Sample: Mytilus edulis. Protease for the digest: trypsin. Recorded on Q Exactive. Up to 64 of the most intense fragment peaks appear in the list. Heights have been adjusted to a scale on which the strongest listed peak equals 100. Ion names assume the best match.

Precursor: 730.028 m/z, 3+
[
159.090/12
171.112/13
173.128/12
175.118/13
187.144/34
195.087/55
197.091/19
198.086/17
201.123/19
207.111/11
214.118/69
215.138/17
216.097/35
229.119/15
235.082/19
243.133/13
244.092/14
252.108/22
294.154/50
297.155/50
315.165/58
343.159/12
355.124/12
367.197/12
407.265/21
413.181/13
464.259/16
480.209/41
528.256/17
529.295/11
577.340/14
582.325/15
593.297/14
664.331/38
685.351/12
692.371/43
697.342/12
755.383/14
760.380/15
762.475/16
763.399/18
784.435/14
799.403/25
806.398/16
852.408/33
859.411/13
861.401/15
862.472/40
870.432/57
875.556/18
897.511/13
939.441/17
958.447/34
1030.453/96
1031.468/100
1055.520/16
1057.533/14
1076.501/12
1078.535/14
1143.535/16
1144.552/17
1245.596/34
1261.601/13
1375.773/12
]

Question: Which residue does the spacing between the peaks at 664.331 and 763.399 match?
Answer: The separation is 99.068, consistent with valine (V) at residue mass 99.068.

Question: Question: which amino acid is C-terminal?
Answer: Residue: lysine (K).

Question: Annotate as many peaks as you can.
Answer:
315.165 → y3-H2O+
195.087 → b2+
294.154 → b3+
297.155 → y5++
692.371 → b7+
480.209 → y4+
862.472 → b9+
664.331 → y6+
763.399 → y7+
939.441 → y18-NH3++
464.259 → b5+
593.297 → y5+
577.340 → b6+
529.295 → y5-CH4SO+

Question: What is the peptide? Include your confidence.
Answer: GHVIGIDLGTTNSC[Carbamidomethyl]VAIM[Oxidation]EGK
Certainty: near certain, 99%
Other candidates: none in contention

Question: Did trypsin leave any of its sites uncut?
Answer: Zero missed sites.